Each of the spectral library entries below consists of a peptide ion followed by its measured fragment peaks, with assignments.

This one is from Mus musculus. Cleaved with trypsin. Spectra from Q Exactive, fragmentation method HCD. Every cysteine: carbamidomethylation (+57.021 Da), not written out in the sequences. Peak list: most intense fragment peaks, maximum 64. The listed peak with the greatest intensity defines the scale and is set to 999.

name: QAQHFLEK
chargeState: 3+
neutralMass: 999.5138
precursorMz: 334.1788
mz: [70.066, 72.082, 74.061, 84.045, 84.082, 86.097, 101.072, 102.056, 110.072, 120.081, 127.087, 129.103, 130.087, 134.994, 136.076, 145.098, 147.113, 155.082, 175.120, 178.087, 183.077, 183.113, 207.640, 208.141, 210.111, 221.104, 223.108, 240.135, 244.166, 248.161, 249.099, 251.103, 258.145, 260.197, 268.166, 276.156, 297.643, 310.150, 314.462, 317.219, 328.175, 329.704, 337.190, 358.141, 386.246, 389.240, 392.211, 392.705, 395.230, 396.168, 413.657, 414.272, 415.275, 415.732, 419.215, 420.211, 433.262, 447.211, 448.196, 451.251, 501.305, 502.308, 536.309, 595.265]
i: [547, 325, 119, 576, 827, 718, 183, 123, 435, 486, 300, 761, 515, 238, 999, 107, 713, 625, 69, 173, 116, 171, 72, 173, 226, 95, 513, 111, 184, 68, 147, 203, 270, 81, 104, 139, 141, 77, 149, 91, 179, 129, 99, 86, 122, 145, 102, 276, 119, 93, 95, 391, 651, 104, 140, 67, 77, 138, 131, 97, 98, 229, 150, 105]
annotation: [null, null, "y1++", "imm E-H2O", "imm K-NH3", "imm L/I", "a1", "imm E", "imm H", "imm F", null, "y1-H2O", "y1-NH3", null, null, null, "y1", null, null, null, "b2-NH3", null, null, null, null, null, null, null, null, null, null, null, "y2-H2O", null, null, "y2", "b5-H2O++", "b3-H2O", null, null, "prec-H2O+++", null, "y5++", null, null, "y3", "y6-H2O++", "y6-NH3++", null, null, null, null, null, null, null, null, null, "b4-H2O", "b4-NH3", null, null, null, "y4", "b5-NH3"]
Confidence: high, 99%

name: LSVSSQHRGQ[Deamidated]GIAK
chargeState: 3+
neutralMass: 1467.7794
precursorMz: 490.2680
mz: [104.053, 110.072, 120.081, 125.108, 129.103, 130.087, 147.113, 155.119, 159.113, 172.116, 173.129, 175.120, 178.054, 187.108, 199.109, 200.141, 201.124, 210.026, 212.104, 217.138, 218.151, 229.119, 242.187, 245.133, 260.197, 262.141, 282.182, 298.179, 315.204, 325.189, 331.235, 342.203, 343.203, 373.282, 374.285, 418.206, 423.562, 434.246, 453.286, 462.283, 471.296, 472.288, 512.257, 513.244, 541.791, 555.789, 561.784, 569.788, 576.798, 585.306, 605.305, 625.835, 626.331, 634.841, 649.275, 669.352, 678.356, 683.348, 736.305, 754.316, 849.394, 867.477, 883.364, 1023.506]
i: [56, 65, 90, 50, 582, 399, 999, 62, 150, 74, 278, 77, 100, 70, 51, 59, 456, 56, 408, 369, 147, 546, 81, 100, 646, 110, 47, 59, 133, 47, 108, 60, 263, 70, 200, 82, 67, 49, 53, 59, 254, 212, 81, 62, 163, 66, 58, 63, 52, 732, 110, 58, 65, 755, 94, 134, 981, 51, 511, 80, 78, 44, 57, 48]
annotation: [null, "imm H", null, null, "y1-H2O", "y1-NH3", "y1", null, "int SV-CO", null, "a2", null, null, "int SV", null, "y2-H2O", "b2", null, null, null, "y2", null, null, null, null, null, "b3-H2O", null, null, null, "y3", null, null, null, null, null, "y12+++", "y8++", null, null, null, null, null, null, "y10++", null, null, "b11++", "y11-NH3++", "y11++", null, "y12-H2O++", "b12++", "y12++", null, "y13-H2O++", "y13++", null, null, null, null, "y8", null, null]
Confidence: fairly high, 90%